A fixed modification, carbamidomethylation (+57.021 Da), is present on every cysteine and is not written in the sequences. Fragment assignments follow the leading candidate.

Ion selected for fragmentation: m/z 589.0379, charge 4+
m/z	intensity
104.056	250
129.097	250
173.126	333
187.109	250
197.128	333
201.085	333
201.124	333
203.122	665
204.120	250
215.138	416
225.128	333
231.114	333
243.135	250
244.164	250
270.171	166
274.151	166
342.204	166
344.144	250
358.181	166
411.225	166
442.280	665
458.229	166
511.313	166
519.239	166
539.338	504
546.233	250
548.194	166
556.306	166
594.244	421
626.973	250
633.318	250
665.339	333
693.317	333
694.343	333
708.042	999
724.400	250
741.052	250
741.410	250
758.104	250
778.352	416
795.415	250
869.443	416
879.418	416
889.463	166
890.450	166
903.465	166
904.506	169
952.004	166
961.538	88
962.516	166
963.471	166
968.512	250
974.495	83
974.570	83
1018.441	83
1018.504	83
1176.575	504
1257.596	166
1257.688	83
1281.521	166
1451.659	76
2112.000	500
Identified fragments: [(594.244, "y4"), (693.317, "y5 +V"), (879.418, "y7 +SV"), (778.352, "y13²⁺"), (519.239, "y13³⁺"), (243.135, "b2 +EL"), (694.343, "b12²⁺"), (215.138, "a2")]
Sequence: ELDVELVHSLDHSSVVCCVR
ID confidence: good, 90%
PTMs: only the fixed ones; Calculated monoisotopic mass: 2352.1202 Da; Error: +1.0 ppm; Matched intensity: 17%; Bond coverage: 6 of 19

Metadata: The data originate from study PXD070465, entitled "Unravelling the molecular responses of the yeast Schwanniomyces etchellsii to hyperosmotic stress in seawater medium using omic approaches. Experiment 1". Sample details: organism: Schwanniomyces etchellsii; strain: CECT 11406; material: yeast cells. Cleavage enzyme: trypsin. Measured on TripleTOF 6600+.